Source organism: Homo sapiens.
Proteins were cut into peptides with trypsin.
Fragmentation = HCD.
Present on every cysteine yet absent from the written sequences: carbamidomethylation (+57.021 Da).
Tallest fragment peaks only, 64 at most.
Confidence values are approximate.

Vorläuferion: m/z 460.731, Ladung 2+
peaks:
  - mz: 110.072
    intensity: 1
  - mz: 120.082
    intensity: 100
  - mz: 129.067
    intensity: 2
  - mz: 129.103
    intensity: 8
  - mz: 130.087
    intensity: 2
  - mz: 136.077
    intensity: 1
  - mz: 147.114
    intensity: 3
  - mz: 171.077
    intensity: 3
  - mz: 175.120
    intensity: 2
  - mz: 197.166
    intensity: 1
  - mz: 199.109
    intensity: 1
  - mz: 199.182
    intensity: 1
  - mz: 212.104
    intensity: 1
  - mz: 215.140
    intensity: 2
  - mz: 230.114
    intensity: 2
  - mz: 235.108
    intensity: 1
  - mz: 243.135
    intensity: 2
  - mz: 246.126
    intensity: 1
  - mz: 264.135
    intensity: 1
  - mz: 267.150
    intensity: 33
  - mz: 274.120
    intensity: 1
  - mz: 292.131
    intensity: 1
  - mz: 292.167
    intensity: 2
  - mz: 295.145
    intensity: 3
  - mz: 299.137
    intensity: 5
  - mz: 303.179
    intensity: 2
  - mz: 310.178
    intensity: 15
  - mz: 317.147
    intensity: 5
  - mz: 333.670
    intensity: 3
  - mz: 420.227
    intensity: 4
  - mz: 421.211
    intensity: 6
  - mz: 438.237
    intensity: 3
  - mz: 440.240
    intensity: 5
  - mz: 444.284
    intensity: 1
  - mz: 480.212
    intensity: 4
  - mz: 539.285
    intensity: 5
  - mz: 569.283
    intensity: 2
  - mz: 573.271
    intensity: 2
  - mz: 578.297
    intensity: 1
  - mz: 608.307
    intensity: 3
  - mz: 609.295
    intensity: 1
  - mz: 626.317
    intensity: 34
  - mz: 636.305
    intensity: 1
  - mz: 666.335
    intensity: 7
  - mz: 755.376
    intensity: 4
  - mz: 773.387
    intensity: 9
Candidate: FFSTQYK (confidence 0.99)
Share of listed intensity explained: 86% | Source protein: Stabilizer of axonemal microtubules 5 (SAXO5, Q8NA69) | Position in protein: 446-452 | Species: Homo sapiens | Order not fixed by the main ion series: none
Fragment assignments: 147.114 y1; 310.178 y2; 438.237 y3; 539.285 y4; 626.317 y5; 773.387 y6; 295.145 b2; 129.103 y1-H2O; 130.087 y1-NH3; 292.167 y2-H2O; 420.227 y3-H2O; 421.211 y3-NH3; 608.307 y5-H2O; 609.295 y5-NH3; 755.376 y6-H2O; 267.150 a2; 212.104 int. TQ-H2O; 230.114 int. TQ; 235.108 int. FS; 264.135 int. QY-CO; 292.131 int. QY; 299.137 int. STQ-H2O; 317.147 int. STQ; 480.212 int. STQY; 120.082 imm F; 136.077 imm Y